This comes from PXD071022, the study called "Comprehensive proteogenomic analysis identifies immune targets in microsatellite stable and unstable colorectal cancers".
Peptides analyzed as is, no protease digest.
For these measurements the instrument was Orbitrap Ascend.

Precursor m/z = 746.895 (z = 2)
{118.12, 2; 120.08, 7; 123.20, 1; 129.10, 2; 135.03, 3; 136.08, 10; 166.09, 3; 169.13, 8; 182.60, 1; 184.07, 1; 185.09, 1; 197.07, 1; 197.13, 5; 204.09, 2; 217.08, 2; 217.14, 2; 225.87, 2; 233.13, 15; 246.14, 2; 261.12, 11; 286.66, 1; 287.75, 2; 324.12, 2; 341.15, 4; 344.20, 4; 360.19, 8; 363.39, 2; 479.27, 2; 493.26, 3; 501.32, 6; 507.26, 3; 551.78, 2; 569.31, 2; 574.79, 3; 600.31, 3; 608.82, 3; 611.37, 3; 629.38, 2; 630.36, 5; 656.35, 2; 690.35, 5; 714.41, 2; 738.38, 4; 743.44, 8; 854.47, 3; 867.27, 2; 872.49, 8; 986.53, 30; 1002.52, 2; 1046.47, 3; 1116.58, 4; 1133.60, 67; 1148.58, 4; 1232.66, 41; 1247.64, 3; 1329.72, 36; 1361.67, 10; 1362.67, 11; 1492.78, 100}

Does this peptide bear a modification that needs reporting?
No, none to report.

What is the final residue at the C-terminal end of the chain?
L/I = leucine or isoleucine.

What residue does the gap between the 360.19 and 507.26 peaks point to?
Taking the difference yields 147.07, in agreement with phenylalanine (F), residue mass 147.07.

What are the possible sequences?
YPVFNELERVNL
P(correct): 99%
Competing matches: none

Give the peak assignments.
prec 1492.78
y9 1133.60
y10 1232.66
y11 1329.72
y8 986.53
a2 233.13
b2 261.12
imm. Y 136.08
b3 360.19
y6 743.44
y7 872.49
int. PV-28 169.13
imm. F 120.08
y4 501.32
int. PV 197.13
y5 630.36
prec-17^2+ 738.38
b9 1148.58
int. PVF 344.20
y9-17 1116.58
b10 1247.64
b9^2+ 574.79
y7-18 854.47
b4 507.26
a4 479.27
y2 246.14
y11-18^2+ 656.35

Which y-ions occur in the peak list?
y2, y4, y5, y6, y7, y8, y9, y10 and y11.